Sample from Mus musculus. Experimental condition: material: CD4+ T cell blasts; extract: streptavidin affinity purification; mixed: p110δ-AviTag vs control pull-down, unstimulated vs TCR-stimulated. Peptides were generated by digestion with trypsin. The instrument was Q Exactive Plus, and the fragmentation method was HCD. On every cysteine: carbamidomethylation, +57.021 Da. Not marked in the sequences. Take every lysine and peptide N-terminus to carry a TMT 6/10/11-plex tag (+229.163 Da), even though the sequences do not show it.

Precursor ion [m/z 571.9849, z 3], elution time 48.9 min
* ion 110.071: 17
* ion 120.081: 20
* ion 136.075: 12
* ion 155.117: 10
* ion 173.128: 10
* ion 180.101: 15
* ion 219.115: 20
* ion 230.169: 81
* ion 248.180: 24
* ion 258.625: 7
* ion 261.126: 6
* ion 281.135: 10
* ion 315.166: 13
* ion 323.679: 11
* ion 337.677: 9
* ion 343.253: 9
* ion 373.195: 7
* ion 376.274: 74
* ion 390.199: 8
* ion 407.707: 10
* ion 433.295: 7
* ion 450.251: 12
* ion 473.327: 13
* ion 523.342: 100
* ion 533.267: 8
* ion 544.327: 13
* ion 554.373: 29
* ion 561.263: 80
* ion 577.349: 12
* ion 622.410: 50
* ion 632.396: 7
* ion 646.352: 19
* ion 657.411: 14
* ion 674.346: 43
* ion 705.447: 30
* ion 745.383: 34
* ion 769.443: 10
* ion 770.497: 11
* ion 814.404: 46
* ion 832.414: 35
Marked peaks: 120.081 is immonium F, 230.169 is intact tag, 261.126 is internal IM(ox), 376.274 is y(1), 390.199 is b(1), 523.342 is y(2), 533.267 is a(3), 561.263 is b(3), 577.349 is y(8)++, 622.410 is y(3), 646.352 is a(4), 674.346 is b(4), 705.447 is y(4)-CH4SO, 745.383 is b(5), 769.443 is y(4), 814.404 is b(6)-H2O, 832.414 is b(6)
Rank 1: CGNIASIM(ox)VFK
Match confidence: 99%
Mods: oxidation on M8
Formula: C70[13C]8H130N16[15N]2O20S2
Calculated monoisotopic mass: 1712.9359 Da
Bond coverage: 9 of 10
Source protein: Serine/threonine-protein phosphatase 6 catalytic subunit (Ppp6c, Q9CQR6)
Residues: 265-275
Precursor neutral mass: 1712.933 Da
Order not fixed by the main ion series: G2-N3